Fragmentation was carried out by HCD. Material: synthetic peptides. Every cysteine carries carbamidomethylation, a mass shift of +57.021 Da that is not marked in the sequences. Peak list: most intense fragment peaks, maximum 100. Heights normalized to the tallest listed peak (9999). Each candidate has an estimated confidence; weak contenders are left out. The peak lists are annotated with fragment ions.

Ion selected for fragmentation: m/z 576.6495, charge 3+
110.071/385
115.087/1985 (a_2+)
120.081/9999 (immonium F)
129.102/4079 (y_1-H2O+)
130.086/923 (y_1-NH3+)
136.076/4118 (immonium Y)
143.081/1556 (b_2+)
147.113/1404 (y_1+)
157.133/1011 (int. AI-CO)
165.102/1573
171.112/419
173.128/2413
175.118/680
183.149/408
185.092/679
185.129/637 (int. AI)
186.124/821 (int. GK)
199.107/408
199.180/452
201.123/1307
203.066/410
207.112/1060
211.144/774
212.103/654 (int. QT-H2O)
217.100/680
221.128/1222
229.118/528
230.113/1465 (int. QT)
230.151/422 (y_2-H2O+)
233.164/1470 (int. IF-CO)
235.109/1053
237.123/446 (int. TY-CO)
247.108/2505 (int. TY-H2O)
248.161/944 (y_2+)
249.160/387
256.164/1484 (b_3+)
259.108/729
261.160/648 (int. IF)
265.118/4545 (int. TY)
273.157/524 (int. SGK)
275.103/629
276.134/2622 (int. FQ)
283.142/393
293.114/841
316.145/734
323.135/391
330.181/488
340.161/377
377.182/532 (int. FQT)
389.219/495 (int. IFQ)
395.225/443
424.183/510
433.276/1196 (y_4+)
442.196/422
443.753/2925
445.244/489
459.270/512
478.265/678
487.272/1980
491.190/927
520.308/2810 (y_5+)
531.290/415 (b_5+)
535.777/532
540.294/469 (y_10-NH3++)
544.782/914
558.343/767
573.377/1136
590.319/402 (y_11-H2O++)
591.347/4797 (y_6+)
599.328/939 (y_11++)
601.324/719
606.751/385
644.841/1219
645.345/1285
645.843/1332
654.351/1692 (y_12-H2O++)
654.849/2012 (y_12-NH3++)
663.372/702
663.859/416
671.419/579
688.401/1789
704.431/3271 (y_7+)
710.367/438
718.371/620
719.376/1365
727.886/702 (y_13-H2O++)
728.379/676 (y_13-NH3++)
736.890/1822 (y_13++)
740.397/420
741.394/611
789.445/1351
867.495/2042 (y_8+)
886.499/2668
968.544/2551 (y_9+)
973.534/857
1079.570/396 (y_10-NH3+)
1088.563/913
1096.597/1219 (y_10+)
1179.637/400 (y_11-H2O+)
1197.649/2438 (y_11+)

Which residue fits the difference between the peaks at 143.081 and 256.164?
That is a gap of 113.083, so it matches leucine or isoleucine (L/I) (residue mass 113.084).

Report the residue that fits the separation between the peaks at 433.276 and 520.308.
The residue mass of serine (S) is 87.032, which matches the gap of 87.032.

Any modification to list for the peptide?
No, there is none to report.

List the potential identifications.
1. AAIFQTQTYLASGKTK (confident)

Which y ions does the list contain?
y1, y2, y4, y5, y6, y7, y8, y9, y10, y11 and y13.

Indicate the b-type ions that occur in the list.
b2, b3 and b5.